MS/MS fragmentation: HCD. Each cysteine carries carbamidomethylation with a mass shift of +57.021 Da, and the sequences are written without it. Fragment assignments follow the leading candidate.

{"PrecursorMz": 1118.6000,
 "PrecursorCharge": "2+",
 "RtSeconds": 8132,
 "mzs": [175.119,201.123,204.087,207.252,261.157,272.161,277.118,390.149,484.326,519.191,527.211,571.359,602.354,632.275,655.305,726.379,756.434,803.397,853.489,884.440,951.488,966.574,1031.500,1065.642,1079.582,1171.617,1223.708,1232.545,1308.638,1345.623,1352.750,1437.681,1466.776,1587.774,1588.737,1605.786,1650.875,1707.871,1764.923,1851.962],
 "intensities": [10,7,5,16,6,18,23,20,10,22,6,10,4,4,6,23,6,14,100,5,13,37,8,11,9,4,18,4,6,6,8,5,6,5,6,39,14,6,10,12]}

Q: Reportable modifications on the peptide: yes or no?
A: No.

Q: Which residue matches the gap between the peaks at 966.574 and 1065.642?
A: Subtraction gives 99.068, which matches the residue mass of valine (V) (99.068).

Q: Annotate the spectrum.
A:
mz,ion
175.119,y1
484.326,y4
571.359,y5
756.434,y7
853.489,y8
966.574,y9
1065.642,y10
1223.708,y12
1352.750,y13
1466.776,y14
1650.875,y16
1764.923,y18
1851.962,y19
201.123,b2
272.161,b3
884.440,b10

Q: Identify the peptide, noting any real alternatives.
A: SLALSGGPSNEGTVLPGQSPVLR
Reliability: very high

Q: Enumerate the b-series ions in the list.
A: b2, b3 and b10.

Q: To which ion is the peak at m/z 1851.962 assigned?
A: The peak at m/z 1851.962 is the ion y19, which here means the last 19 residues (SGGPSNEGTVLPGQSPVLR), charge 1+.